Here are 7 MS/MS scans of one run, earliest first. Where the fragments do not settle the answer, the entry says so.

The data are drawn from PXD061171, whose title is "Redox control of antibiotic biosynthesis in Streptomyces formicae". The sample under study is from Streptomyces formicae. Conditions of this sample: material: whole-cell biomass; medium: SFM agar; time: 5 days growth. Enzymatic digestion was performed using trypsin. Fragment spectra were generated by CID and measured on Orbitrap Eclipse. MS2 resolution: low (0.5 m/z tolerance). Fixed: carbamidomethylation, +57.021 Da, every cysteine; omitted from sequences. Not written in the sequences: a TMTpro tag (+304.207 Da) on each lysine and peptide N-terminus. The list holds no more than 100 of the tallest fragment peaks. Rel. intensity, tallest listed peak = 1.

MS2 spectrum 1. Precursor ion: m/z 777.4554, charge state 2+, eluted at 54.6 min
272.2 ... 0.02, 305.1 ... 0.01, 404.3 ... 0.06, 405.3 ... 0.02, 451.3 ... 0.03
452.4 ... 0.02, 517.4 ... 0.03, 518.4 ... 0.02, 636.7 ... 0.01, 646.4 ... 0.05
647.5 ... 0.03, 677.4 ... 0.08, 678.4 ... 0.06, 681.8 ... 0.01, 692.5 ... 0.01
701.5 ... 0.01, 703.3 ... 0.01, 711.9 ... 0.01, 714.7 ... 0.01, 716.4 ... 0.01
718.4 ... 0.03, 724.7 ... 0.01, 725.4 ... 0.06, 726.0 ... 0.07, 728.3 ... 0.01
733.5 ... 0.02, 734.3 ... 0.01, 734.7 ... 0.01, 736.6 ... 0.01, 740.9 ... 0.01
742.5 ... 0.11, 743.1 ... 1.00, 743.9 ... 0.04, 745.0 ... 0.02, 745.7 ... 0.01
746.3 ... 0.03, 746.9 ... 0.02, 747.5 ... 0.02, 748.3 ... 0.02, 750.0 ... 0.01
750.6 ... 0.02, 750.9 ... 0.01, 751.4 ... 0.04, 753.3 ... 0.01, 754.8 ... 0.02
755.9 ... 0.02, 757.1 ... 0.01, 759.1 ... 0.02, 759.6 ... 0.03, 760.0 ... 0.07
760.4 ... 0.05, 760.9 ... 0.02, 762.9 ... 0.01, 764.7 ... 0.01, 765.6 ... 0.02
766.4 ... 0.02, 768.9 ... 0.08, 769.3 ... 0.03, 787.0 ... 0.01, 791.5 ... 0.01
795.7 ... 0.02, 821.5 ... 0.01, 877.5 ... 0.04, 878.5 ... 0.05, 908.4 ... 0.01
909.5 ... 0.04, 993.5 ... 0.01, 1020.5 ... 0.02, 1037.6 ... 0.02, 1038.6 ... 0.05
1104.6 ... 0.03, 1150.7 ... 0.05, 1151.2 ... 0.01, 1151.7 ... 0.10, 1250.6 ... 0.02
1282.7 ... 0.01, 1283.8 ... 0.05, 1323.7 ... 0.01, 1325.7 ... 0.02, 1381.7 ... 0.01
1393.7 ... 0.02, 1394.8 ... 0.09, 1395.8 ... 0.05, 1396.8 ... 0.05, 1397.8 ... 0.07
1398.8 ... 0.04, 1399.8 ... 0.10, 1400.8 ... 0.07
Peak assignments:
b_1	404.3
b_1 13C	405.3
y_1	451.3
b_2	517.4
b_2 13C	518.4
b_3	646.4
y_3	677.4
b_4	733.5
b_6	877.5
y_7	1037.6
y_8	1150.7
Interpretation: VIESGSPEK (prob. 90%)

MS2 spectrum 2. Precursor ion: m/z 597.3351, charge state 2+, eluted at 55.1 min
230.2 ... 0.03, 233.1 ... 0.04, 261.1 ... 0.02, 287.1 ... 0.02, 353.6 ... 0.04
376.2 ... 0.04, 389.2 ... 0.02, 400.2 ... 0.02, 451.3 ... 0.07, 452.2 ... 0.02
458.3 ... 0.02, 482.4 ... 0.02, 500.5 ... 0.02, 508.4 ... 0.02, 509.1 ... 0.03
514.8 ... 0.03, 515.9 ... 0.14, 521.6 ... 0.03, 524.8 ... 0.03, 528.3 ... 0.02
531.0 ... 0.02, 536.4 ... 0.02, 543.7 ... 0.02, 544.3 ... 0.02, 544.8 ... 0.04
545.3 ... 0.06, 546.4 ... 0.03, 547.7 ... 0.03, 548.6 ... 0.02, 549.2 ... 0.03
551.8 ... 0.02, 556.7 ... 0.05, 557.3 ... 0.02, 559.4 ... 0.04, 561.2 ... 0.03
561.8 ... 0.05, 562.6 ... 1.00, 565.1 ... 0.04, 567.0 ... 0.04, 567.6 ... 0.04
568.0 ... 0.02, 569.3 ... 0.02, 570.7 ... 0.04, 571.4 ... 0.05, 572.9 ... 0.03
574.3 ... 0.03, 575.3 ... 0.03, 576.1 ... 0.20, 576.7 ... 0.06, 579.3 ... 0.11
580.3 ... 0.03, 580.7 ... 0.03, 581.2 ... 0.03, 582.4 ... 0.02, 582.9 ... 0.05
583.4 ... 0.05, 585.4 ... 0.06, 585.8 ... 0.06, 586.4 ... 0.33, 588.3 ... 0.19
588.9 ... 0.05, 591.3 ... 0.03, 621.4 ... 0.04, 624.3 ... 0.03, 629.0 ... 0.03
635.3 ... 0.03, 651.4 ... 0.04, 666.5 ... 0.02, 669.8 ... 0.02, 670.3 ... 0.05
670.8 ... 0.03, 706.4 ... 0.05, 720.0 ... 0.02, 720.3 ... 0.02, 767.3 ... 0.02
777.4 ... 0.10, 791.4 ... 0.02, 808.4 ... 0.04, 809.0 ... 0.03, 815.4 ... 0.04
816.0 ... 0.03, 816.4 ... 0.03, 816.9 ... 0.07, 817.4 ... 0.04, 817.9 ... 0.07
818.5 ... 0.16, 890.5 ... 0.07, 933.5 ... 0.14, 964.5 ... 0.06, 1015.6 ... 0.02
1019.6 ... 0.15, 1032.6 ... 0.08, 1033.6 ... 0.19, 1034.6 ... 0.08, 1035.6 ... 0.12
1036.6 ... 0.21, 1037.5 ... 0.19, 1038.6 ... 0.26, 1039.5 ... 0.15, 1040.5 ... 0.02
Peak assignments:
b_1	376.2
y_5	559.4
prec-H2O^2	588.3
b_3	635.3
b_4	706.4
b_5	777.4
y_7	818.5
b_6	890.5
b_7	1019.6
Interpretation: ACVAALER (prob. 85%)

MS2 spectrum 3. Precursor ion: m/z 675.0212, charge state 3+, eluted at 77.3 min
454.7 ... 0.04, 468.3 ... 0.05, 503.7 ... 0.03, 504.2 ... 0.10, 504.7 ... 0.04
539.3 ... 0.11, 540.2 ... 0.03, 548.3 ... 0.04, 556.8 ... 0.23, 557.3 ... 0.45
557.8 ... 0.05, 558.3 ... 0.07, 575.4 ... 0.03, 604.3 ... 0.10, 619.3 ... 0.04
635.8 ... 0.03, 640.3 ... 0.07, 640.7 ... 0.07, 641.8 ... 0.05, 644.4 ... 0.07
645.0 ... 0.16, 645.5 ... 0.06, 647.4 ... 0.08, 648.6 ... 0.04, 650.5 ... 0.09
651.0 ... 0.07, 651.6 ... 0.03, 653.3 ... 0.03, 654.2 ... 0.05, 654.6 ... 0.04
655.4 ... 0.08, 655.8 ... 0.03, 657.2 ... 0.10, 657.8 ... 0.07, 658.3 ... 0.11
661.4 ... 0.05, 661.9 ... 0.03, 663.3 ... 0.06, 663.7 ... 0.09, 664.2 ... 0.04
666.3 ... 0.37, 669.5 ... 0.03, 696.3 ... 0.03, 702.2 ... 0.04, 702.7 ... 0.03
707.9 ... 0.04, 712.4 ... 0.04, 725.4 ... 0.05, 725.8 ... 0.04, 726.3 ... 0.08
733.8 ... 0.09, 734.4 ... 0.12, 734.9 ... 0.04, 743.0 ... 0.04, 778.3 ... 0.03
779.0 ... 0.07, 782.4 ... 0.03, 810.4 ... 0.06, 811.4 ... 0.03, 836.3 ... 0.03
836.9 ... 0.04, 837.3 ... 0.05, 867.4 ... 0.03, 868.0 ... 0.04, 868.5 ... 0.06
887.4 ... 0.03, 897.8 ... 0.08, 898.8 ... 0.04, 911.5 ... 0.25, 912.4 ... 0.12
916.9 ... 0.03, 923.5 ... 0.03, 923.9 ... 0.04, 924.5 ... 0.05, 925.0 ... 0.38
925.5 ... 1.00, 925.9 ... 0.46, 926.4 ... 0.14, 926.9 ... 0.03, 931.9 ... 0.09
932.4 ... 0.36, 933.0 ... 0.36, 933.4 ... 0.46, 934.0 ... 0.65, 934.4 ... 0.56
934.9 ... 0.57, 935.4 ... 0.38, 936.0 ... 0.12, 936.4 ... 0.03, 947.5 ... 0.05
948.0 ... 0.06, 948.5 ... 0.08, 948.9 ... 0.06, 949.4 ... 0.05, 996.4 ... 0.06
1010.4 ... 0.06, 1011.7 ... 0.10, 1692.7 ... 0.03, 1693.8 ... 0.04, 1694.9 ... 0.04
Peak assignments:
b_1	468.3
b_2	539.3
b_2 13C	540.2
y_9^2	556.8
y_5	557.3
b_8^2	655.8
b_3	725.4
b_9^2 or y_12-H2O^2	733.8
y_12^2	743.0
b_5	911.5
b_5 13C	912.4
b_13^2	925.0
b_6	1010.4
Interpretation: YAWGEVWNRPGLDR (prob. 95%)

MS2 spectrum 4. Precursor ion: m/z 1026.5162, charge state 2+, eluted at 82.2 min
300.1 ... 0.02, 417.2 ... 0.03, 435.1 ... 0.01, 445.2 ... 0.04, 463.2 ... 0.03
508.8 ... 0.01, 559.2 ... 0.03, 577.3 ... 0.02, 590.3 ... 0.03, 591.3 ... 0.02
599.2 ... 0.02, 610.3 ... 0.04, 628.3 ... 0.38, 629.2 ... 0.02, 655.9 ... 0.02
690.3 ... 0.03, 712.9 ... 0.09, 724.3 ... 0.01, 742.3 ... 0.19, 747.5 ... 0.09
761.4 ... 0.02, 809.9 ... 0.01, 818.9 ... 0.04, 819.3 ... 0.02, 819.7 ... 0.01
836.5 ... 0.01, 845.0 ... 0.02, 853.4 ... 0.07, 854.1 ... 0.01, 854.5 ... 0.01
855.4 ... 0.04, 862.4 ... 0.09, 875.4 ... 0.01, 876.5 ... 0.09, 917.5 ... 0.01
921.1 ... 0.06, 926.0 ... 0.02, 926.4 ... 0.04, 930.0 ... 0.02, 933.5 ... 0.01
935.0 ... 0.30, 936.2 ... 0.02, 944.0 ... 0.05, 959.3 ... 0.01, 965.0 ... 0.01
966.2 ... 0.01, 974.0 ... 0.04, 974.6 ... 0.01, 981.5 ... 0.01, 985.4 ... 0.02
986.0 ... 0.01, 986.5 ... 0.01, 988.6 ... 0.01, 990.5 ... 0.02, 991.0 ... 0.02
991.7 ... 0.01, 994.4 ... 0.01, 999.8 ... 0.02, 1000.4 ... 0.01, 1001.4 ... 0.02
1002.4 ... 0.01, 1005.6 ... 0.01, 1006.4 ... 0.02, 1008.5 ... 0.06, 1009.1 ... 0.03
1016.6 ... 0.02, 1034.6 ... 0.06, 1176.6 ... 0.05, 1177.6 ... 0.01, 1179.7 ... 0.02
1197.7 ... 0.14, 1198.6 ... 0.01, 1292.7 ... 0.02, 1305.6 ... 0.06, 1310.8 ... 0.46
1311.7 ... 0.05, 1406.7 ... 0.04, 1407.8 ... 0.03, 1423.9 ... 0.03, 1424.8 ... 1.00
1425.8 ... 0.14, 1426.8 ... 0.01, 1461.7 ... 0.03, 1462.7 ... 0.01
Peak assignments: -
Interpretation: unassigned

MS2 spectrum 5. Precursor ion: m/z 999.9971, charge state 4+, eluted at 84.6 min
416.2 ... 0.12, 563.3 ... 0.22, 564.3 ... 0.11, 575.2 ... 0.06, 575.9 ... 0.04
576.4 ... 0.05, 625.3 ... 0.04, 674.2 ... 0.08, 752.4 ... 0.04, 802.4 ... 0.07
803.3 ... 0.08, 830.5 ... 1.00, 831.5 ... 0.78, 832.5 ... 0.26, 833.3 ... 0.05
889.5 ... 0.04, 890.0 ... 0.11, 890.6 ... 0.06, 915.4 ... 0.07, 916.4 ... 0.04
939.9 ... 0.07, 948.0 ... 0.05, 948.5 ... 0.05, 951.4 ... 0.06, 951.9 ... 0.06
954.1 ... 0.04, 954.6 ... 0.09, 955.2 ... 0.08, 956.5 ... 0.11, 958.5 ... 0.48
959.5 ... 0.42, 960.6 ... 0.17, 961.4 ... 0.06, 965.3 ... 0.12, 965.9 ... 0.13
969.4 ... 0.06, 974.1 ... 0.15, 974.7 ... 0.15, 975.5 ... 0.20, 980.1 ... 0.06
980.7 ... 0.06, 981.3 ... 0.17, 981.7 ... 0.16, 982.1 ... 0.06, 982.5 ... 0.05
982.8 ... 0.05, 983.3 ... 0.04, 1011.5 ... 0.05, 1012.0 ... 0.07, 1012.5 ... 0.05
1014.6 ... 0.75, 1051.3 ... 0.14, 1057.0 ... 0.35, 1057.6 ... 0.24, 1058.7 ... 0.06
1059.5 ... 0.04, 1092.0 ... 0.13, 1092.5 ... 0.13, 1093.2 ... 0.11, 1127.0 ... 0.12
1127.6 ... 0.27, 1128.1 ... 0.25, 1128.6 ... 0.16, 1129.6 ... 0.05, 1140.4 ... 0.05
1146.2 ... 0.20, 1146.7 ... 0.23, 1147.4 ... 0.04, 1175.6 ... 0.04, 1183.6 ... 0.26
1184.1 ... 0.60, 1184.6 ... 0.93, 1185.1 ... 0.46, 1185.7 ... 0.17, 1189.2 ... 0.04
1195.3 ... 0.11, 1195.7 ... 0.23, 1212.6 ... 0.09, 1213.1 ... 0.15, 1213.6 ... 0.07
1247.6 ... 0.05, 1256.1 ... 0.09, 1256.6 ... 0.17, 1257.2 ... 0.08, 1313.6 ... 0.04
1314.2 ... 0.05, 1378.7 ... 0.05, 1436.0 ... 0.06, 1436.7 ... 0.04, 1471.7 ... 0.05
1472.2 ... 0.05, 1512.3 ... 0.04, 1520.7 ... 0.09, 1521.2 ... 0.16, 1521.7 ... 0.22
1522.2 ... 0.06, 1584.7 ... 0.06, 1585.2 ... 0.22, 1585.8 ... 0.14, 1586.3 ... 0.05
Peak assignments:
y_4	416.2
y_5	563.3
y_5 13C	564.3
y_8	830.5
b_16^2	954.1
y_9	958.5
b_7	980.7
y_10	1057.6
y_10 13C	1058.7
b_19^2	1127.0
b_20^2	1184.1
b_21^2	1212.6
b_22^2	1256.1
b_27^2	1520.7
Interpretation: VTYPASGVAVLDGSREDCALGSDEDAVQPGIFGPSR (prob. 90%)

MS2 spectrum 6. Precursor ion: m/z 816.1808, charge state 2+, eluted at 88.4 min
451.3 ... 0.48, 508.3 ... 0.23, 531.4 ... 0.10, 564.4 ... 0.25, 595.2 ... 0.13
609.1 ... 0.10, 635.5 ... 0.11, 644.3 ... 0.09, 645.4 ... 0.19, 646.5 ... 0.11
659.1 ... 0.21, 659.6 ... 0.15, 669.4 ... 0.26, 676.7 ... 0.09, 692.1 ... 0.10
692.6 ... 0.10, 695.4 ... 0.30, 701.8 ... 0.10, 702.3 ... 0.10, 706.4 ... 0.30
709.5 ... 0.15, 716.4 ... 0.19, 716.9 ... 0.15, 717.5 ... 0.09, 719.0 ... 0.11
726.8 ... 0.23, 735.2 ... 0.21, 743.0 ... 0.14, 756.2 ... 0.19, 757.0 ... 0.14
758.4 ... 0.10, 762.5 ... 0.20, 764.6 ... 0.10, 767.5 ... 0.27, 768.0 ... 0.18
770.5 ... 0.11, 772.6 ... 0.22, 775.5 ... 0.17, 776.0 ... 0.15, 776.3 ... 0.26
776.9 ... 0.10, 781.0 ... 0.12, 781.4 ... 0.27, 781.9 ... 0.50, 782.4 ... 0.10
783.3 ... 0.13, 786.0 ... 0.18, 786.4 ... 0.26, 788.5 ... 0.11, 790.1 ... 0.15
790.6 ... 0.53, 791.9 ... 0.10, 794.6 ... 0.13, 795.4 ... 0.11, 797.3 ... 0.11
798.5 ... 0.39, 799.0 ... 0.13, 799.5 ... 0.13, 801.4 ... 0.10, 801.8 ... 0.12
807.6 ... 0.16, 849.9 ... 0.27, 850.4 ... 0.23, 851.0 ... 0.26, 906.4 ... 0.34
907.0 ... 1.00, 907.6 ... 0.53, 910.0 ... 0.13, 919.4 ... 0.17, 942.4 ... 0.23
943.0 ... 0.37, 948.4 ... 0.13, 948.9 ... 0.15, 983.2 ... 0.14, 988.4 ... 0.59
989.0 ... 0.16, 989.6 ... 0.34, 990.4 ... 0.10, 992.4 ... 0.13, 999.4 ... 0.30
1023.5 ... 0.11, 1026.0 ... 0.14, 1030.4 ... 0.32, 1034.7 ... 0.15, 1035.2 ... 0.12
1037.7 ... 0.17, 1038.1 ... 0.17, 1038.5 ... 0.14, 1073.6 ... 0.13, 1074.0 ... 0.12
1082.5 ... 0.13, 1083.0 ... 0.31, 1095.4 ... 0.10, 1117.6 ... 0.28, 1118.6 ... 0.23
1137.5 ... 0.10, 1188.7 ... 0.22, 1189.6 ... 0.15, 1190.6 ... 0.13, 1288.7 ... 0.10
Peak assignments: -
Interpretation: unidentified

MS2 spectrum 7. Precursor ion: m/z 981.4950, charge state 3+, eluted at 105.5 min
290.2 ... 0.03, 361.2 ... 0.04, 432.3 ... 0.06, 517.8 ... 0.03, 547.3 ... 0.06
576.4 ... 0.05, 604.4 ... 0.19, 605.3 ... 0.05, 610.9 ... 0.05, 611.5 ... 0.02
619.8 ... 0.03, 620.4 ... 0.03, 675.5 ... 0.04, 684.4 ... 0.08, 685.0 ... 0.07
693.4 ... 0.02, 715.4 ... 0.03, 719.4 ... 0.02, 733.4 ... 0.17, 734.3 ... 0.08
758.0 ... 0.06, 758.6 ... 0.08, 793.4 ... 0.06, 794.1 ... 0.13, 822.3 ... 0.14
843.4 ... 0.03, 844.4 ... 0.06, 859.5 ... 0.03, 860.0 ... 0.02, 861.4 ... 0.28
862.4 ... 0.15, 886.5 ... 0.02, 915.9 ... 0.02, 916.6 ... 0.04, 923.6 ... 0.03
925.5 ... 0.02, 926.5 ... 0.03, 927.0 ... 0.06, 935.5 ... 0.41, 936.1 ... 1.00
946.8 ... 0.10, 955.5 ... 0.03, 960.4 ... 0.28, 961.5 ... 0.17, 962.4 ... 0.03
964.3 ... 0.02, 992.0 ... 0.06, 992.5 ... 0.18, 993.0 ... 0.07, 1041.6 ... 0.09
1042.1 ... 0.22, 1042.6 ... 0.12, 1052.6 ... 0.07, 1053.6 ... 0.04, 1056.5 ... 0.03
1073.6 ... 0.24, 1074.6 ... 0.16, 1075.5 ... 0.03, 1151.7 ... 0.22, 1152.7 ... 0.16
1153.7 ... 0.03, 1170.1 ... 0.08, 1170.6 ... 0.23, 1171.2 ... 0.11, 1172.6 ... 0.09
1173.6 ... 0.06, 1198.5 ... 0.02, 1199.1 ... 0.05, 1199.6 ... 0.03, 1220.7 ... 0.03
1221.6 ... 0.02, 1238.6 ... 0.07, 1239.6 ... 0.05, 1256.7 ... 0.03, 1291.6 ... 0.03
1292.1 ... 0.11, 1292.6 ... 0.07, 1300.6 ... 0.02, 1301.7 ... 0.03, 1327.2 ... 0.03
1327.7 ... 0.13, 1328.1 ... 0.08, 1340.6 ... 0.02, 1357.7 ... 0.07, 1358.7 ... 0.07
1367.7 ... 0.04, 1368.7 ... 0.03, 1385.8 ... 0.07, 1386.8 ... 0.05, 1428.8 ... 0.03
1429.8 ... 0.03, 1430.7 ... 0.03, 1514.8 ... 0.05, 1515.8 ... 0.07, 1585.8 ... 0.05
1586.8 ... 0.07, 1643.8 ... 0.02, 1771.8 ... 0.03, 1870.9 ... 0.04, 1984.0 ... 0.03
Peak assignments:
b_3	604.4
b_3 13C	605.3
b_4	675.5
b_11^2	693.4
b_13^2	793.4
b_14^2	822.3
b_6-NH3	843.4
b_15-H2O^2	861.4
y_8-H2O	955.5
y_18^2	960.4
y_19^2	1042.1
y_9-H2O	1056.5
b_9	1151.7
b_9 13C	1152.7
y_22^2	1170.1
y_11	1300.6
y_12	1357.7
b_11-H2O	1367.7
b_11	1385.8
b_11 13C	1386.8
b_13	1585.8
Interpretation: LADAGQYAGHPAEGPETDLPYGPRR (prob. 90%)